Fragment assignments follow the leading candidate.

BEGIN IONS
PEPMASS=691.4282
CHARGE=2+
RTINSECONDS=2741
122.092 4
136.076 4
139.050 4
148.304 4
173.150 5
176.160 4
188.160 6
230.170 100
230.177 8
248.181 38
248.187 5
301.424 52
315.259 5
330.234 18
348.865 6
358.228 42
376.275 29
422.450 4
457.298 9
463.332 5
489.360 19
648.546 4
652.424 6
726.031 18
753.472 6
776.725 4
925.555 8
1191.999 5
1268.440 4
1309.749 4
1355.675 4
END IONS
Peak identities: 376.28 (y1 +K(+229.16)); 489.36 (y2 +I); 652.42 (y3 +Y); 753.47 (y4 +T); 925.56 (y6 +AT); 358.23 (b1 +(+229.16)-Q); 457.30 (b2 +V); 330.23 (a1); 136.08 (imm. Y); 230.17 (intact tag)
Call: (+229.16)-QVATTYIK(+229.16)
Certainty: secure, 99%
Formula: C58[13C]8H110N12[15N]2O17 | Calculated mass: 1380.8382 Da | Precursor error: +2.6 ppm | Bonds covered: 6 of 7 | Organism: Mus musculus | Order not fixed by the main ion series: A3-T4

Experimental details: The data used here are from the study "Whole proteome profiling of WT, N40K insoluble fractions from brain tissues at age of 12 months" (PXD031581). Species of origin: Mus musculus. Conditions of this sample: run type: fraction series; material: hippocampus; time: 12 months of age; extract: RIPA-insoluble fraction (8 M urea, 2% SDS); tmt mix: wild type and N40K transgenic; fraction: 15. Protease used: trypsin. Acquisition details: instrument Q Exactive HF, fragmentation HCD.